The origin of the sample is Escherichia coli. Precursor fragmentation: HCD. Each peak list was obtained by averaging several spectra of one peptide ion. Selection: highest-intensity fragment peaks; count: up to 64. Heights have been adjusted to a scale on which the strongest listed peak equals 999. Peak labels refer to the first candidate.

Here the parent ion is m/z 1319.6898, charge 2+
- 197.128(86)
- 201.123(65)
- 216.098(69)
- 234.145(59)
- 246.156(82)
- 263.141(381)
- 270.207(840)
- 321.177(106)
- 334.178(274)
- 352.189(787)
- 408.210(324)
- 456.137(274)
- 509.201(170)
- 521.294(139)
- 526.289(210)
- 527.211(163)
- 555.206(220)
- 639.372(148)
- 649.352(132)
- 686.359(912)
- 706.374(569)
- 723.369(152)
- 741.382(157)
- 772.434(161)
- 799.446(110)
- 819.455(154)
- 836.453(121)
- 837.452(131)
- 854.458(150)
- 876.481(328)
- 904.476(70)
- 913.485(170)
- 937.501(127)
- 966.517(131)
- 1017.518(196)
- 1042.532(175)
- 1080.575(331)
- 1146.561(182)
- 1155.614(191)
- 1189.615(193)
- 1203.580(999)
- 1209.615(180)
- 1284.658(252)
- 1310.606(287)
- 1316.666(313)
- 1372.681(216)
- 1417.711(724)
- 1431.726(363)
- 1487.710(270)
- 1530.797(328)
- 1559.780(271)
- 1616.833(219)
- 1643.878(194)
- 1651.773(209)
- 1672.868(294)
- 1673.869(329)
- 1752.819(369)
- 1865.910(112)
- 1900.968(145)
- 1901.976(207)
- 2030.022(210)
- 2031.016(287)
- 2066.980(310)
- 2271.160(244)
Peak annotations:
246.156: y2
686.359: y7
799.446: y8
913.485: y9
1042.532: y10
1155.614: y11
1284.658: y12
1431.726: y13
1559.780: y14
1672.868: y15
1900.968: y17
2030.022: y18
966.517: b9
1673.869: y15 isotope
1901.976: y17 isotope
2031.016: y18 isotope
Top candidate: LEGPIVEDILQFELENLPGQSAAR
Assignment confidence: 0.99
Monoisotopic mass: 2637.3650 Da | Explained intensity: 25% | Protein: Cardiolipin synthase B (clsB, P0AA84) | Position in protein: 151-174 | Taxon: Escherichia coli | Order taken from the database: L1-V6, D8-I9, P18-A22, A23-R24